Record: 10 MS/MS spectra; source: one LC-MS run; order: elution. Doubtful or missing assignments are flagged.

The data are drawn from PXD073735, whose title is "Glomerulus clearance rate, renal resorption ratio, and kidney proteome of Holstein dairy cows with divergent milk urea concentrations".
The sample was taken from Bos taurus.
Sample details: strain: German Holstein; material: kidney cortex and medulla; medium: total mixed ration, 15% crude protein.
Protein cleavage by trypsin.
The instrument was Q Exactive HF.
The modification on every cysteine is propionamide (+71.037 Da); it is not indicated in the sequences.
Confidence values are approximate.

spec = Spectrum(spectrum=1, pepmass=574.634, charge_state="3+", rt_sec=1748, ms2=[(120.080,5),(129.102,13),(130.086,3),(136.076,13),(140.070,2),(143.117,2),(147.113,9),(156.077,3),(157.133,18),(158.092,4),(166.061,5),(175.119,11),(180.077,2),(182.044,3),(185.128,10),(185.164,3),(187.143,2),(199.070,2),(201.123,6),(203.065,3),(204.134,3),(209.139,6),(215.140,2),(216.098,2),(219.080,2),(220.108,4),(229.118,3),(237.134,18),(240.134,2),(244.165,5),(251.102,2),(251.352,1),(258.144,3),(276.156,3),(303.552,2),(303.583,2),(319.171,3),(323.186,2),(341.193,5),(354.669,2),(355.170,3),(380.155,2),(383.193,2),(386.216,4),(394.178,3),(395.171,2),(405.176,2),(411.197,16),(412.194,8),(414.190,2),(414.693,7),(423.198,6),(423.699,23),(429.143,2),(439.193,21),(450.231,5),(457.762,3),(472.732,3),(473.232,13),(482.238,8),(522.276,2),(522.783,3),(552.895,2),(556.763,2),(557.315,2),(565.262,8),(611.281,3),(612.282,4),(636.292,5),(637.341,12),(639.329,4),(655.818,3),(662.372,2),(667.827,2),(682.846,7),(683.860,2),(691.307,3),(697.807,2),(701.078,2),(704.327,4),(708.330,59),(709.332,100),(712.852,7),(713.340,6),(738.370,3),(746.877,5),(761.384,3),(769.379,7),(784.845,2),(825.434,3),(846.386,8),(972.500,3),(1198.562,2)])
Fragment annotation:
147.113  y1
204.134  y2
341.193  y3
662.372  y6
825.434  y7
972.500  y8
655.818  y11(2+)
712.852  y12(2+)
769.379  y13(2+)
185.128  b2
129.102  y1-H2O
130.086  y1-NH3
704.327  y12-NH3(2+)
682.846  b12-NH3(2+)
157.133  a2
120.080  immonium F
136.076  immonium Y
ID: ALLNNSHFYHLAHGK
Confidence: confident
Chemical formula: C79H116N24O20 | Share of listed intensity explained: 19% | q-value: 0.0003 | Source protein: Dihydrolipoyl dehydrogenase, mitochondrial (DLD, F1N206)

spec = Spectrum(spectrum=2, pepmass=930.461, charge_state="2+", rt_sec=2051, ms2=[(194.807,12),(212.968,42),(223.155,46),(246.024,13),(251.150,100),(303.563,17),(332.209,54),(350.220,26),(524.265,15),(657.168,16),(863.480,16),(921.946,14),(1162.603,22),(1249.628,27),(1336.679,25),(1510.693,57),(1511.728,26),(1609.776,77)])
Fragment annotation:
863.480  y9
1162.603  y13
1249.628  y14
1336.679  y15
1510.693  y16
1609.776  y17
251.150  b2
350.220  b3
524.265  b4
332.209  b3-H2O
223.155  a2
921.946  parent-NH3(2+)
ID: HLVCSSGGNAGIAAAYAAR
Confidence: fairly confident
Chemical formula: C78H126N26O25S | Share of listed intensity explained: 79% | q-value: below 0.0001 | Source protein: L-serine deaminase (SDSL, A5PKH5)

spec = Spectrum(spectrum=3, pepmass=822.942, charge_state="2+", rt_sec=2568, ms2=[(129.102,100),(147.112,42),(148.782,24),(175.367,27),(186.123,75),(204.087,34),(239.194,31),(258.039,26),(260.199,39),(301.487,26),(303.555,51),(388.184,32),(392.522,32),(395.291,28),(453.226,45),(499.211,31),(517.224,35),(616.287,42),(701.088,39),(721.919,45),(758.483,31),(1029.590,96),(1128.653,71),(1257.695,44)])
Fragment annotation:
147.112  y1
260.199  y2
758.483  y7
1029.590  y10
1128.653  y11
1257.695  y12
721.919  y14(2+)
388.184  b4
517.224  b5
616.287  b6
129.102  y1-H2O
499.211  b5-H2O
186.123  int GK
ID: SDGKEVGDVGQTLVIK
Confidence: fairly confident
Chemical formula: C70H121N19O26 | Share of listed intensity explained: 65% | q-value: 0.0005 | Source protein: non-specific serine/threonine protein kinase (SLK, G3X696)

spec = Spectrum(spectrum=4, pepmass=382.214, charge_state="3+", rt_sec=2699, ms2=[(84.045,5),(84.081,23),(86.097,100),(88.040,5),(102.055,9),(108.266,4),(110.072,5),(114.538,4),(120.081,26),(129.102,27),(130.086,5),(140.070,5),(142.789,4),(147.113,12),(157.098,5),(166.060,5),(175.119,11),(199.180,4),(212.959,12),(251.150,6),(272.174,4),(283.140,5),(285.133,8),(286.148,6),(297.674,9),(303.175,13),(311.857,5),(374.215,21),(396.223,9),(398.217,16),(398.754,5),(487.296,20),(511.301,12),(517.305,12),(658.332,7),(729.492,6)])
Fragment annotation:
175.119  y1
303.175  y2
374.215  y3
487.296  y4
285.133  b2
398.217  b3
511.301  b4
658.332  b5
286.148  y2-NH3
251.150  int HI
84.045  immonium Q-NH3
86.097  immonium L/I
110.072  immonium H
120.081  immonium F
ID: FHILM[Oxidation]LAQR
Confidence: confident
Chemical formula: C52H85N15O12S | Share of listed intensity explained: 59% | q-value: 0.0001 | Source protein: Acyl-coenzyme A oxidase (ACOX2, A0AAA9TCA5)

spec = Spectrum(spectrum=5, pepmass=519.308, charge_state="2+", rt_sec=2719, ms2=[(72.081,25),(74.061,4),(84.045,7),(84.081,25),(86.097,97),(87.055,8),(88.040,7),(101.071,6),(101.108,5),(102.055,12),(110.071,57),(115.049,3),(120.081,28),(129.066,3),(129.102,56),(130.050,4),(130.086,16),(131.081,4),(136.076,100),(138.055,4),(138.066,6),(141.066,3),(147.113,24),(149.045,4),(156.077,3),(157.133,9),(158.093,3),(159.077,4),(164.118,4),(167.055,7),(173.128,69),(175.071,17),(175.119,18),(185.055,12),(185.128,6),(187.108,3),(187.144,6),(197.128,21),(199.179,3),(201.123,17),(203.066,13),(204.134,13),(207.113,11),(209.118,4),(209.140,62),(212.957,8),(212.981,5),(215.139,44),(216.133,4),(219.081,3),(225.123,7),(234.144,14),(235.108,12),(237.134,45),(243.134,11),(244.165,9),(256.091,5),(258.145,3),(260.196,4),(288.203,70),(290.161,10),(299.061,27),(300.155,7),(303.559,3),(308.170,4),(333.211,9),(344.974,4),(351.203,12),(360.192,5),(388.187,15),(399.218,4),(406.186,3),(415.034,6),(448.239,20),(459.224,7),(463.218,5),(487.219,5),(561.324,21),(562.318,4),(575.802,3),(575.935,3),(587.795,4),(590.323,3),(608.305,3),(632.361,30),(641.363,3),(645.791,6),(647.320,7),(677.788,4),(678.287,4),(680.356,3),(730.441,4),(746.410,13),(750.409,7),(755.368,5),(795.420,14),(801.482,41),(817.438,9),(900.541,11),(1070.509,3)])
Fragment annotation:
175.119  y1
288.203  y2
730.441  y6
801.482  y7
900.541  y8
237.134  b2
308.170  b3
750.409  b7
158.093  y1-NH3
290.161  b3-H2O
209.140  a2
72.081  immonium V
74.061  immonium T
86.097  immonium L/I
88.040  immonium D
110.071  immonium H
ID: HVATLLDIR
Confidence: confident
Chemical formula: C46H80N14O13 | Share of listed intensity explained: 33% | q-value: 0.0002 | Source protein: Exocyst complex component 3 like 2 (EXOC3L2, E1B7F2)
Probably mixed in: ELYAIDVSK (2+, m/z 519.28): y1 147.113, y2 234.144, b2 243.134, y3 333.211, y4 448.239, y5 561.324, y6 632.361, y7 795.420

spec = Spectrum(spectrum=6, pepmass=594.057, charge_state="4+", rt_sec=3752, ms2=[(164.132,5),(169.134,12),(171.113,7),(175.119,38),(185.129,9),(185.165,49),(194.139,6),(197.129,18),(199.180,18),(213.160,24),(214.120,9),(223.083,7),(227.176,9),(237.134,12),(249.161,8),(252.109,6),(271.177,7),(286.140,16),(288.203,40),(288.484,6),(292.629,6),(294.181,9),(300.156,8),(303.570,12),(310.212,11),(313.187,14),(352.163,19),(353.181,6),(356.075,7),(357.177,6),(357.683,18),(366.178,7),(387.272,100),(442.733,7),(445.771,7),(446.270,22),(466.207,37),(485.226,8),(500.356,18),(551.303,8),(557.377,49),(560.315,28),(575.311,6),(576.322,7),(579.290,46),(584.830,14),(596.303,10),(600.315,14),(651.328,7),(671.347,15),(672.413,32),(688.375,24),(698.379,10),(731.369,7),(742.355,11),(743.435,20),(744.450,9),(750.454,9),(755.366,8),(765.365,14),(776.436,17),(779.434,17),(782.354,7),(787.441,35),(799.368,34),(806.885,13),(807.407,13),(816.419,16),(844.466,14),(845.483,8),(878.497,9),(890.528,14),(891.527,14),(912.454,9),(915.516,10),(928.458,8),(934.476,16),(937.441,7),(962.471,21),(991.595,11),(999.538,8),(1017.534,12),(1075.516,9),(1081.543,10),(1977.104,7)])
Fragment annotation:
175.119  y1
288.203  y2
387.272  y3
194.139  y3(2+)
500.356  y4
557.377  y5
672.413  y6
743.435  y7
915.516  y9
600.315  y11(2+)
731.369  y13(2+)
816.419  y15(2+)
352.163  b3
466.207  b4
579.290  b5
742.355  b6
799.368  b7
912.454  b8
1075.516  b9
765.365  b13(2+)
937.441  b17(2+)
271.177  y2-NH3
782.354  b7-NH3
806.885  b14-H2O(2+)
171.113  int GL
237.134  int VH
252.109  int HN
286.140  int DGL
357.177  int ADGL
ID: DVHNIYGLYVHM[Oxidation]ATADGLVLR
Confidence: confident
Chemical formula: C106H165N29O31S | Share of listed intensity explained: 47% | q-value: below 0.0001 | Source protein: Neutral alpha-glucosidase AB (GANAB, F1N6Y1)
Probably mixed in: IVGDLAQFM[Oxidation]VQNGLTR (3+, m/z 593.31): b2 213.160, y4 446.270, y5 560.315, y6 688.375, y7 787.441, y8 934.476, y9 1081.543

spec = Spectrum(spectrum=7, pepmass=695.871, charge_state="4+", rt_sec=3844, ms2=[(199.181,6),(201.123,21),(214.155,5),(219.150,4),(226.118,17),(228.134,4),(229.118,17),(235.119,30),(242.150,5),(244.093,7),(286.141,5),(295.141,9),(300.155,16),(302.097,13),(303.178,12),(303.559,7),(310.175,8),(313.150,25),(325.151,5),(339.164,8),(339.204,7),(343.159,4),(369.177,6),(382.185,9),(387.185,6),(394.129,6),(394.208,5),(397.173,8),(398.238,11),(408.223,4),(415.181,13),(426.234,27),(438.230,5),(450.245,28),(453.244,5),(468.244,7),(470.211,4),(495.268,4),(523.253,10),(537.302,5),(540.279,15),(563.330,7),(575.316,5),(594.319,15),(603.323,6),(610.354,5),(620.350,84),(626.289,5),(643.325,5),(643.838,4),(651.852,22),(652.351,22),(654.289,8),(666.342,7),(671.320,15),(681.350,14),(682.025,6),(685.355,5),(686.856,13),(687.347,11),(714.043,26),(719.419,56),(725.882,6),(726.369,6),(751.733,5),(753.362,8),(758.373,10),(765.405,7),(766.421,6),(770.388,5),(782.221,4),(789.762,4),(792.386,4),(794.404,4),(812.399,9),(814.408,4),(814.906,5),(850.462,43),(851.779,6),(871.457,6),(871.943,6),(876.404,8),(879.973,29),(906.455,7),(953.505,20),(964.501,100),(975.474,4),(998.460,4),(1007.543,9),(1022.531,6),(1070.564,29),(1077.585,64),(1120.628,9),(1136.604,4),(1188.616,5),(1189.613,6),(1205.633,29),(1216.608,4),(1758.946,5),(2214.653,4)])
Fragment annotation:
310.175  y2
438.230  y3
537.302  y4
666.342  y5
765.405  y6
1007.543  y8
1120.628  y9
610.354  y10(2+)
1758.946  y15
879.973  y15(2+)
953.505  y16(2+)
1070.564  y18(2+)
714.043  y18(3+)
751.733  y19(3+)
229.118  b2
286.141  b3
415.181  b4
1022.531  b9
495.268  y8-H2O(2+)
871.457  y15-NH3(2+)
397.173  b4-H2O
643.838  b12-H2O(2+)
201.123  a2
387.185  a4
300.155  int GEI
302.097  int DGE
382.185  int PHF
ID: LDGEIIPHFPANQEVLNKVEVQYK
Confidence: confident
Chemical formula: C127H198N32O38 | Share of listed intensity explained: 24% | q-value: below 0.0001 | Source protein: Adenylosuccinate synthetase isozyme 2 (ADSS2, A7MBG0)

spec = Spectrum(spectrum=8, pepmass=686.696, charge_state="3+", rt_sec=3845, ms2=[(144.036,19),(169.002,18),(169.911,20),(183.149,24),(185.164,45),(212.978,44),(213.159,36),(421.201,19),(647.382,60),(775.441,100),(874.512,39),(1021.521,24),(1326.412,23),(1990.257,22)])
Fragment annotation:
647.382  y5
775.441  y7
874.512  y8
213.159  b2
185.164  a2
ID: VLSSYPINYM[Oxidation]VGAPIVYR
Confidence: tentative

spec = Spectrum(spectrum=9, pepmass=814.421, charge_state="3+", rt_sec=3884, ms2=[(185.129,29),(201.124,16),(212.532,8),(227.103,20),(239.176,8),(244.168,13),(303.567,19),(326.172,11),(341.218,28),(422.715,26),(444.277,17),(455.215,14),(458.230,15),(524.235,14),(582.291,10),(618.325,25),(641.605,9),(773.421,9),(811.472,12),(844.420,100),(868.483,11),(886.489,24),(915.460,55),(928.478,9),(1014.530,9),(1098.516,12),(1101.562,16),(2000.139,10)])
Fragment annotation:
444.277  y4
618.325  y5
844.420  y7
422.715  y7(2+)
915.460  y8
458.230  y8(2+)
1014.530  y9
1101.562  y10
185.129  b2
886.489  b9
868.483  b9-H2O
201.124  int VT
227.103  int PE
326.172  int PEV
455.215  int PEVE
ID: AIVTTDTLAPEVESVAPECPSLK
Confidence: fairly confident
Chemical formula: C106H177N25O38S | Share of listed intensity explained: 71% | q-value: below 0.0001 | Source protein: Acyl-coenzyme A synthetase ACSM1, mitochondrial (ACSM1, Q9BEA2)

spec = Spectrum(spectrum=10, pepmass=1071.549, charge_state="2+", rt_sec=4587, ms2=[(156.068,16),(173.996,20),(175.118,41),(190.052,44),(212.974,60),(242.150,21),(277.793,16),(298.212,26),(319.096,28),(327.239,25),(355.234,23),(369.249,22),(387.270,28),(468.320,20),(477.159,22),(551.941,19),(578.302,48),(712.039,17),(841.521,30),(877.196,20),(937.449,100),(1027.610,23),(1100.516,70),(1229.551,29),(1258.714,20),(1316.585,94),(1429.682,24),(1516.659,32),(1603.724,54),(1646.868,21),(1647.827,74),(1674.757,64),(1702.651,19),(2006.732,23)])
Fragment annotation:
175.118  y1
578.302  y5
937.449  y8
1100.516  y9
1229.551  y10
1316.585  y11
1429.682  y12
1603.724  y14
1674.757  y15
298.212  b3
369.249  b4
468.320  b5
242.150  int AAV
355.234  int LAAV
ID: ILAAVASSISEYPFDFQGAR
Confidence: confident
Chemical formula: C98H148N24O30 | Share of listed intensity explained: 53% | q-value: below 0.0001 | Source protein: Ectonucleoside triphosphate diphosphohydrolase 1 (ENTPD1, O18956)